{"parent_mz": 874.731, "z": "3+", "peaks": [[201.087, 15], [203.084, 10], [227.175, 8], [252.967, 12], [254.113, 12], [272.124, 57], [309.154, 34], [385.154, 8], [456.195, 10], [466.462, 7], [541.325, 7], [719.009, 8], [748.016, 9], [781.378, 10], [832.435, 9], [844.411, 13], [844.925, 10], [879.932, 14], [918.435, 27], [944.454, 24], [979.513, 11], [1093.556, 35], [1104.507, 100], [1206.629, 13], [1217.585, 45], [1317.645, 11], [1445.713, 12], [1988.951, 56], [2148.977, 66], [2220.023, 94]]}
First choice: EAAMAC[Carbamidomethyl]TEAIEEVIGEHYDSQLR (prob. 0.99)
Calculated monoisotopic mass: 2621.1738 Da
Explained intensity: 77%
Source protein: Uncharacterized protein (NEMVEDRAFT_v1g93888, A7RUK7)
Neutral mass: 2621.171 Da
What each peak is: 1104.507 y_9, 2220.023 y_19, 2148.977 y_18, 272.124 b_3, 1988.951 y_17, 1217.585 y_10, 918.435 y_7, 944.454 y_16^2+, 201.087 b_2, 879.932 y_15^2+, 844.411 y_14^2+, 1445.713 y_12, 254.113 b_3-H2O, 781.378 y_6, 203.084 int(AM), 456.195 b_5-H2O, 385.154 b_4-H2O

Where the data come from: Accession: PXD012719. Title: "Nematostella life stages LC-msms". Organism(s): Nematostella vectensis. The peptides result from digestion with trypsin. Mass spectrometer: Q Exactive. Fragment m/z values are singly charged equivalents where a charge could be assigned, and as recorded otherwise.